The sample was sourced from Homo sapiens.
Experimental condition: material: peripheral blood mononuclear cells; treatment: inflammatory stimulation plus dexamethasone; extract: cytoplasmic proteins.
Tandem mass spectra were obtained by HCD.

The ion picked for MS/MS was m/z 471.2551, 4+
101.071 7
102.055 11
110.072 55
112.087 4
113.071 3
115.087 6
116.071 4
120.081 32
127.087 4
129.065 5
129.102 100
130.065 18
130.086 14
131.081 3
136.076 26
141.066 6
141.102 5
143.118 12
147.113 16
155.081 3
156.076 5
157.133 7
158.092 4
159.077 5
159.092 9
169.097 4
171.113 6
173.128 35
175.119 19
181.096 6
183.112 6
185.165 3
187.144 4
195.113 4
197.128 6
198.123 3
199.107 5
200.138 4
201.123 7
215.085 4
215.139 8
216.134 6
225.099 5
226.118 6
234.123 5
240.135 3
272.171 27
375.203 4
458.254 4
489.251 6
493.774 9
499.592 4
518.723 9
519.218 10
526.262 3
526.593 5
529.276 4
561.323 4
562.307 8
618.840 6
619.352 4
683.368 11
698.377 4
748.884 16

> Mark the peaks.
y1 (175.12), y2 (272.17), y8++ (458.25), y9++ (493.77), y10++ (562.31), y10+++ (375.20), y11++ (618.84), y12++ (683.37), y13++ (748.88), y13+++ (499.59), b2 (171.11), y1-NH3 (158.09), b3-H2O (240.14), a2 (143.12), imm(E) (102.06), imm(H) (110.07), imm(R-NH3) (112.09)

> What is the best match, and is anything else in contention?
VASKMELHALSTGREPR
Posterior probability: 99%
Alternatives: none

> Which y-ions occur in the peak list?
y1, y2, y8, y9, y10, y11, y12 and y13.

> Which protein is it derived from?
Proteasome subunit beta type-10 (PSMB10, P40306), residues 98 to 114.

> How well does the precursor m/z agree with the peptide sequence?
We calculate m/z 471.2545, so the error is +1.2 ppm.

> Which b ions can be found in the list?
b2.